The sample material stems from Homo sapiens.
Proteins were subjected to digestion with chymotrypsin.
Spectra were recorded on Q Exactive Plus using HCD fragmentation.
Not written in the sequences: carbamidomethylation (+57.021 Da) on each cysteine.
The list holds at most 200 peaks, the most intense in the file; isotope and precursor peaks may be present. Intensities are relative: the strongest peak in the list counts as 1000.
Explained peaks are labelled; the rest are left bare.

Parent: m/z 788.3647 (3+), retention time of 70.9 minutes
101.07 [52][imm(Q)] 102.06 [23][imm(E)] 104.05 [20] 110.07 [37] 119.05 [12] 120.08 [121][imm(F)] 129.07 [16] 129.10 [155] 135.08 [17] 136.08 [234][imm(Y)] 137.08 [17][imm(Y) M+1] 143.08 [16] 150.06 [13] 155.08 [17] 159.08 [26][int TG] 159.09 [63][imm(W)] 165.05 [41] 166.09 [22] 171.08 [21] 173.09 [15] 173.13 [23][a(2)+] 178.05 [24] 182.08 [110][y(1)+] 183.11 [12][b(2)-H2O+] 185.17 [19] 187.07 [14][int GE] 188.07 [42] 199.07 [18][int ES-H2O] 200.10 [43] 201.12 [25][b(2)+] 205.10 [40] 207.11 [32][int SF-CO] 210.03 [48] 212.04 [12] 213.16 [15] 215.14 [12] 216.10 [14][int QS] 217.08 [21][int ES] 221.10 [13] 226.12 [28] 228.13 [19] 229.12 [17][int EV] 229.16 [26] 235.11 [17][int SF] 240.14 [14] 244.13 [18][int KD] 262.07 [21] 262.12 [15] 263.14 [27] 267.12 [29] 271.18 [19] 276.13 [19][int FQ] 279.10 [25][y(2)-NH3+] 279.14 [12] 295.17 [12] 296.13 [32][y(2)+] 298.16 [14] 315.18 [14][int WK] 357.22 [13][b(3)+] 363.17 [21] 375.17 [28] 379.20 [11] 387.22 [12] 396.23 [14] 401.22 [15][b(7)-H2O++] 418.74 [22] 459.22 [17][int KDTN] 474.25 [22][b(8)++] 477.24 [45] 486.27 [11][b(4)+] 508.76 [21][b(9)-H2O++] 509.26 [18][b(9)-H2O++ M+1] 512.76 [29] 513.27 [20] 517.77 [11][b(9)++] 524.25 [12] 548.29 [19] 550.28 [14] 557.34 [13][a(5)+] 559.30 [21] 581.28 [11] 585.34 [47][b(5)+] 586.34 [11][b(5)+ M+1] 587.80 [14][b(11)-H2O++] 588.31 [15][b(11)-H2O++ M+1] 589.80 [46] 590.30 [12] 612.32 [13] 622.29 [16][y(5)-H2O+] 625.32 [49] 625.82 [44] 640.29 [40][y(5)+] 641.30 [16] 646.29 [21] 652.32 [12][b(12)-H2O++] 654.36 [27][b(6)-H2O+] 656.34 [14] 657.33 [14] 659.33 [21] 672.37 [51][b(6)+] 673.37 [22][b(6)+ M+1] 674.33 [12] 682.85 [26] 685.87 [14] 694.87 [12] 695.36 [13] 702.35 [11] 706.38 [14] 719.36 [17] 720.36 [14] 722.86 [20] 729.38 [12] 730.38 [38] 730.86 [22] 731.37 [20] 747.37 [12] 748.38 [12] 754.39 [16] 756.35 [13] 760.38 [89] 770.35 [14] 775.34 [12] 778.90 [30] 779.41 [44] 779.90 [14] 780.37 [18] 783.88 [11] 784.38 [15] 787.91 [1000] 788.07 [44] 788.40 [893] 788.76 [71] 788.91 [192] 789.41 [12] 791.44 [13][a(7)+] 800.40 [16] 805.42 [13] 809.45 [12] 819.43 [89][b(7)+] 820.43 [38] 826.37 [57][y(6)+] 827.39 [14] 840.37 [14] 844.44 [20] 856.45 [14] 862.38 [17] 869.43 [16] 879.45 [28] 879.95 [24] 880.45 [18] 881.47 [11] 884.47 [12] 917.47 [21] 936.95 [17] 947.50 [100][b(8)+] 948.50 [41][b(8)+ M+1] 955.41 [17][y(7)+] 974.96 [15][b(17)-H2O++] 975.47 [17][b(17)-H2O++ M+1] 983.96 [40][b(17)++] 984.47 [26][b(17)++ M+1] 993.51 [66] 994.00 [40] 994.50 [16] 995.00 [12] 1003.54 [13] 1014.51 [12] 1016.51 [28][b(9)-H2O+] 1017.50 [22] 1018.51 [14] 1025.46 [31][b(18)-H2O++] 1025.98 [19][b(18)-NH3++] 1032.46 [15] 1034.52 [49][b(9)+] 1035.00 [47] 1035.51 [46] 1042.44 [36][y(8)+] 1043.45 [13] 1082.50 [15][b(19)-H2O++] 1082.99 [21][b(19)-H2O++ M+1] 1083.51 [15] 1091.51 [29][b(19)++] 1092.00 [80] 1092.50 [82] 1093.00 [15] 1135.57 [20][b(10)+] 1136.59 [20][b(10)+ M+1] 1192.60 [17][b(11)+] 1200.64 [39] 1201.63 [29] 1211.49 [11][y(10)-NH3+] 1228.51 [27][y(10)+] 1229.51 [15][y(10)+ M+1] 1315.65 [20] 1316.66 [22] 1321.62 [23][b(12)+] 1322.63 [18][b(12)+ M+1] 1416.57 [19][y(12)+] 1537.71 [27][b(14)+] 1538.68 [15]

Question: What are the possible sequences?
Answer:
- SIREVSFQSTGESEWKDTNY: 99%

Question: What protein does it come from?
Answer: Complement component 1 Q subcomponent-binding protein, mitochondrial (C1QBP, Q07021), residues 205 to 224.